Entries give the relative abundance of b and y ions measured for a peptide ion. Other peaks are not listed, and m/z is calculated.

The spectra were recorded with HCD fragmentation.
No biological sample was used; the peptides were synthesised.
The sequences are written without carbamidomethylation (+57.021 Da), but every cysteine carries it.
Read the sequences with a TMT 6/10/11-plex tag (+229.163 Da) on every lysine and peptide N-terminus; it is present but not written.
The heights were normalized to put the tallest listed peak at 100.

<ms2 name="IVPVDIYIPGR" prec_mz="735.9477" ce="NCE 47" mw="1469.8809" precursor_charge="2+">
<mz>175.119 232.140 329.193 343.254 442.323 539.375 605.341 638.444 718.425 753.471 833.452 866.555 932.520 1029.573 1128.641</mz>
<intensity>39 3 60 100 46 1 7 3 31 36 3 4 1 7 2</intensity>
<ion>"y1" "y2" "y3" "b1" "b2" "b3" "y5" "b4" "y6" "b5" "y7" "b6" "y8" "y9" "y10"</ion>
</ms2>

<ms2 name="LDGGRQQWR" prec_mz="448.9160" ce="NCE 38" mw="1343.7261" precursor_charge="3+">
<mz>175.119 343.254 361.198 364.716 387.212 428.746 444.233 458.281 489.257 492.775 501.747 515.303 572.324 585.815 617.315 728.425</mz>
<intensity>44 13 15 13 1 8 100 43 13 18 7 10 18 7 15 2</intensity>
<ion>"y1" "b1" "y2" "b5^2" "y5^2" "b6^2" "y7^2" "b2" "y3" "b7^2" "y8^2" "b3" "b4" "b8^2" "y4" "b5"</ion>
</ms2>

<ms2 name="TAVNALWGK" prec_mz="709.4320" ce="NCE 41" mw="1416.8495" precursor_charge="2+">
<mz>331.218 376.276 402.255 433.297 501.323 615.366 619.377 686.403 732.461 799.488 803.498 917.541 985.567 1016.609 1042.588 1087.646</mz>
<intensity>67 32 100 85 54 98 84 98 30 55 20 22 9 9 4 10</intensity>
<ion>"b1" "y1" "b2" "y2" "b3" "b4" "y3" "b5" "y4" "b6" "y5" "y6" "b7" "y7" "b8" "y8"</ion>
</ms2>

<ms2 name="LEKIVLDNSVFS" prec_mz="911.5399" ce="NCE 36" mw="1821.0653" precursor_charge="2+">
<mz>253.118 343.254 472.297 577.899 635.413 692.434 735.950 785.484 829.555 859.019 942.639 1041.707 1269.818 1383.861</mz>
<intensity>7 7 7 18 77 65 100 25 6 6 6 6 3 2</intensity>
<ion>"y2" "b1" "b2" "b6^2" "b7^2" "b8^2" "b9^2" "b10^2" "b3" "b11^2" "b4" "b5" "b7" "b8"</ion>
</ms2>

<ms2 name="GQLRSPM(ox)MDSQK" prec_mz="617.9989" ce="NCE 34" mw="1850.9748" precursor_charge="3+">
<mz>342.721 376.276 386.237 504.334 591.366 631.315 706.393</mz>
<intensity>29 29 14 14 100 43 14</intensity>
<ion>"b4^2" "y1" "b5^2" "y2" "y3" "b9^2" "y4"</ion>
</ms2>

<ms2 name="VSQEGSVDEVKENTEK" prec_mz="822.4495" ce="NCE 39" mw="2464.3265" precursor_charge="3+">
<mz>329.239 376.276 416.271 505.318 544.329 603.858 606.366 653.393 673.372 717.914 720.409 730.393 775.427 808.948 817.425 824.962 849.452 868.478 873.470 896.988 916.494 930.491 961.510 981.015 1025.539 1031.521 1045.536 1069.055 1160.563 1206.709 1259.632 1305.778</mz>
<intensity>100 79 37 27 32 26 25 25 41 65 40 16 13 18 32 6 36 5 13 22 16 13 8 4 3 49 10 25 19 11 11 3</intensity>
<ion>"b1" "y1" "b2" "y2" "b3" "y6^2" "y3" "y7^2" "b4" "y8^2" "y4" "b5" "y9^2" "b11^2" "b6" "y10^2" "y5" "y11^2" "b12^2" "y12^2" "b7" "b13^2" "y13^2" "b14^2" "y14^2" "b8" "b15^2" "y15^2" "b9" "y6" "b10" "y7"</ion>
</ms2>